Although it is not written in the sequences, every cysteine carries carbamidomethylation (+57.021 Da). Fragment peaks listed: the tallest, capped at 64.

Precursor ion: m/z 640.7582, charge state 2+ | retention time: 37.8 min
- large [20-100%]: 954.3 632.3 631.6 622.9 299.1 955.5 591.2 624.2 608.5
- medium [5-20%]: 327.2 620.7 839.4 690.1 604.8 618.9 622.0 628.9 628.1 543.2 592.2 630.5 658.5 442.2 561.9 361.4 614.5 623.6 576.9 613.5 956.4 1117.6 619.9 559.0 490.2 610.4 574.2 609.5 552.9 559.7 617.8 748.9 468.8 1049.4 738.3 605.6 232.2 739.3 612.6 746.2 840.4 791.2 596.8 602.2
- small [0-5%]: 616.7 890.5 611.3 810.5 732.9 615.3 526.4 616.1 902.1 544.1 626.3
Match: YYDTM(ox)TEEGR, firm
PTMs: oxidation on M5; Elemental formula: C53H77N13O22S; Monoisotopic mass: 1279.5027 Da; Bonds covered: 7 of 9; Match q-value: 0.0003; Protein match: Sodium/potassium/calcium exchanger 2 (Slc24a2, Q8BUN9); Precursor neutral mass: 1279.502 Da
Fragment matches:
y2	232.2
y4	490.2
y5	591.2
y6	738.3
y7	839.4
y8	954.3
y9	1117.6
b2	327.2
b3	442.2
b4	543.2
b5	690.1
b6	791.2
b8	1049.4
y5-NH3	574.2
a2	299.1
p-H2O(2+)	631.6
b4 iso1	544.1
y5 iso1	592.2
y7 iso1	840.4
y8 iso1	955.5

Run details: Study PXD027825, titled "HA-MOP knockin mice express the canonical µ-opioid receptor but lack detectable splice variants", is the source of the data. The analysed material came from Mus musculus. The sample: material: brain HA immunoprecipitate, HA-MOP gel band; genotype: HA-MOP knock-in (HA-tagged Oprm1); treatment: etonitazene; dose: 30 µg/kg i.p; time: 30 min; extract: anti-HA immunoprecipitation, in-gel tryptic digest. Protease used: trypsin. Fragmentation by CID; spectra measured on LTQ Orbitrap Velos. Low-resolution MS/MS; allow 0.5 m/z on fragment masses.